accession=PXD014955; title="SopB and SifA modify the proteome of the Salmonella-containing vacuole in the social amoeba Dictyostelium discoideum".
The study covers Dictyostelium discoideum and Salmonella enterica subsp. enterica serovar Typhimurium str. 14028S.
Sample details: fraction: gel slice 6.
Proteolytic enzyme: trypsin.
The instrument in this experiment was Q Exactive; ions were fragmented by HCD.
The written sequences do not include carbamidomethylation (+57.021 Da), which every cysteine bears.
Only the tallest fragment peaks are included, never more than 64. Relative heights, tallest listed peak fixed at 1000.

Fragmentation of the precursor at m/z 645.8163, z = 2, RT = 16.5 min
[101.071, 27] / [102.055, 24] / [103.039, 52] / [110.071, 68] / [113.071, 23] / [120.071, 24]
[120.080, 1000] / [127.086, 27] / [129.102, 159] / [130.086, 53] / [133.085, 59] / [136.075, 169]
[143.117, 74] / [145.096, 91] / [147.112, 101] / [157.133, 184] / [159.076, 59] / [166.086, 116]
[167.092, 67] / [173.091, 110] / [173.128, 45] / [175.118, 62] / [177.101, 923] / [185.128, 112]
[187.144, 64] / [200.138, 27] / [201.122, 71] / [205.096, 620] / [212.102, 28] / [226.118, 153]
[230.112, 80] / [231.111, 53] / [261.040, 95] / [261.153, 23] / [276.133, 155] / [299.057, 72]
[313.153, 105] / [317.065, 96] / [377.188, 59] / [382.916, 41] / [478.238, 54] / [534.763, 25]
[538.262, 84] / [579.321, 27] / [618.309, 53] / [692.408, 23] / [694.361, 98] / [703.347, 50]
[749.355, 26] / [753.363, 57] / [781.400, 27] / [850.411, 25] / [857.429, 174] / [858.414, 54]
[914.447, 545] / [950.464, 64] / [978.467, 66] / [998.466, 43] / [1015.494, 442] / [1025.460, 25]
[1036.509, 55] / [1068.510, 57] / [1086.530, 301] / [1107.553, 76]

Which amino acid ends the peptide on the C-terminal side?
F, phenylalanine.

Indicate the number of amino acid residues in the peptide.
11 residues.

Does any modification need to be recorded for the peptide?
No modification to report.

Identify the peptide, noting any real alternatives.
GFATGYRPQFF
Estimated confidence: secure, 99%

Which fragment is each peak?
ion	m/z
y1+	166.086
y2+	313.153
y4+	538.262
y5+	694.361
y6+	857.429
y7+	914.447
y8+	1015.494
y9+	1086.530
b2+	205.096
b3+	276.133
b7+	753.363
b7++	377.188
b8+	850.411
b9+	978.467
y8-NH3+	998.466
y9-H2O+	1068.510
y9-H2O++	534.763
a2+	177.101
int AT-CO	145.096
int TG	159.076
int AT	173.091
int ATG-H2O	212.102
int PQ	226.118
int ATG	230.112
int TGYR	478.238
immonium Q	101.071
immonium F	120.080
immonium Y	136.075